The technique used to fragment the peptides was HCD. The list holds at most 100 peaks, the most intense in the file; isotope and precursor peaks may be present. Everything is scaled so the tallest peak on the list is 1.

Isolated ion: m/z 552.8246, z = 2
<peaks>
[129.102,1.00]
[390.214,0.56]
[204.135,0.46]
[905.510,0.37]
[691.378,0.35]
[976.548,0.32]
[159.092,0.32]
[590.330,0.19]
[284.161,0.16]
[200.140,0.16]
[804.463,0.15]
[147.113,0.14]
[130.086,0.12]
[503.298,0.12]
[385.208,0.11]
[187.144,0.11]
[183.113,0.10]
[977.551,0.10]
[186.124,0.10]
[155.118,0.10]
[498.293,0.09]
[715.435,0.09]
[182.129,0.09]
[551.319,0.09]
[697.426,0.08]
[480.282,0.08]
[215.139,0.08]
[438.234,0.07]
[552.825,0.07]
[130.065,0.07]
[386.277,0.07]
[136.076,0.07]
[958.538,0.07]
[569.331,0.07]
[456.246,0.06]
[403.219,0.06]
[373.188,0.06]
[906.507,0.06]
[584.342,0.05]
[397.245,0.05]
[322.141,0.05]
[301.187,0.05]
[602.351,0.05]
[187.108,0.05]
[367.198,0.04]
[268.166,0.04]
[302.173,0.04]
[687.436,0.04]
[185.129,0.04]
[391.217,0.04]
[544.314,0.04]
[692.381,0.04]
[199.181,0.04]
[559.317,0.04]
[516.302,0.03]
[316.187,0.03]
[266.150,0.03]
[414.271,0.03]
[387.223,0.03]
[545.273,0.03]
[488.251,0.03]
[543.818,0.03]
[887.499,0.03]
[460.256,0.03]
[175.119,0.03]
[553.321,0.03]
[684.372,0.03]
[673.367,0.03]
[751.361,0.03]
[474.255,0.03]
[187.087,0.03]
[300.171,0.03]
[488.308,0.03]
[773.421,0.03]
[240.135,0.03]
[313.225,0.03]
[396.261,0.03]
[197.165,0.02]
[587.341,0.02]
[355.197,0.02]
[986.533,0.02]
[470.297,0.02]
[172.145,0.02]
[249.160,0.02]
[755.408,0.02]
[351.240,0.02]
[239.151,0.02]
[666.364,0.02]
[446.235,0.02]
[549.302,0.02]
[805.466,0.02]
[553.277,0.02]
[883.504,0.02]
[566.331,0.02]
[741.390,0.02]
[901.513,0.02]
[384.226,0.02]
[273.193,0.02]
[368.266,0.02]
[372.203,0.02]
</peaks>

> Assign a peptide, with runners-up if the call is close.
KATITSLWGK (confidence 0.99)

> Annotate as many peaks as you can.
- 129.102: y(1)-H2O
- 390.214: y(3)
- 204.135: y(2)
- 905.510: y(8)
- 691.378: y(6)
- 976.548: y(9)
- 159.092: Imm-W
- 590.330: y(5)
- 284.161: b(3)-NH3
- 200.140: b(2)
- 804.463: y(7)
- 147.113: y(1)
- 130.086: y(1)-NH3
- 503.298: y(4)
- 187.144: internal TI-CO
- 183.113: b(2)-NH3
- 977.551: y(9) isotope
- 186.124: y(2)-H2O
- 498.293: b(5)-NH3
- 715.435: b(7)
- 182.129: b(2)-H2O
- 697.426: b(7)-H2O
- 215.139: internal TI
- 552.825: precursor 2+
- 386.277: a(4)
- 958.538: b(9)
- 403.219: internal TITS
- 373.188: y(3)-NH3
- 906.507: y(8) isotope
- 584.342: b(6)-H2O
- 397.245: b(4)-NH3
- 301.187: b(3)
- 602.351: b(6)
- 187.108: y(2)-NH3
- 302.173: internal ITS
- 687.436: a(7)
- 391.217: y(3) isotope
- 544.314: precursor-NH3 2+
- 692.381: y(6) isotope
- 316.187: internal TIT
- 414.271: b(4)
- 387.223: internal ATIT
- 488.251: internal TSLW
- 543.818: precursor-H2O 2+
- 887.499: y(8)-H2O
- 673.367: y(6)-H2O
- 300.171: internal LW
- 396.261: b(4)-H2O
- 172.145: a(2)
- 249.160: b(5)-H2O 2+
- 805.466: y(7) isotope
- 883.504: b(8)-H2O
- 901.513: b(8)
- 273.193: a(3)
- 372.203: y(3)-H2O

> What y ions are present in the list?
y1, y2, y3, y4, y5, y6, y7, y8 and y9.

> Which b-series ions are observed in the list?
b2, b3, b4, b6, b7, b8 and b9.

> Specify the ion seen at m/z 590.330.
The ion y(5) accounts for m/z 590.330: the last 5 residues (SLWGK), charge 1+.

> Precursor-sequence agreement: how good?
The calculated value is m/z 552.8242, and the resulting error is +0.7 ppm.